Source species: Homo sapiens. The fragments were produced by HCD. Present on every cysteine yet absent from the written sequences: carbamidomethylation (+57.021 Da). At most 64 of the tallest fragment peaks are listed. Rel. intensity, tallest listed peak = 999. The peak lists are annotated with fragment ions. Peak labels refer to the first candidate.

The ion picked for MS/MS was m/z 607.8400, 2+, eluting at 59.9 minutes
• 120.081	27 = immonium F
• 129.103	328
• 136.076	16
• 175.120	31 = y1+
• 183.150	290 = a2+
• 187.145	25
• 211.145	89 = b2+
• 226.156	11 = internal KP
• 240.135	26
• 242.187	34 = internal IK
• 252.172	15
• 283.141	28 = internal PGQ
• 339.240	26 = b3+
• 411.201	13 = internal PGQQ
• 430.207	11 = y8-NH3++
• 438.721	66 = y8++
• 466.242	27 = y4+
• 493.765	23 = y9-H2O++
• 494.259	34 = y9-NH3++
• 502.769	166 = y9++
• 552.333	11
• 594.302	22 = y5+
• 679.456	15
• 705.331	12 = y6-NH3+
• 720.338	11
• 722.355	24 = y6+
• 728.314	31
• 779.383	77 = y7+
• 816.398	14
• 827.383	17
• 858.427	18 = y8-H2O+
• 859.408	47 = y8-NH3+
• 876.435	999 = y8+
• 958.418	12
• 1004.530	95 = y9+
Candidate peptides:
* PIKPGQQGFSR - near certain
Modified residues: none
Molecular formula: C54H87N17O15
Precursor error: +7.1 ppm
Bonds covered: 7 of 10
Organism: Homo sapiens
Observed mass: 1213.665 Da
Order not shown by the fragments: P1-I2, G8-S10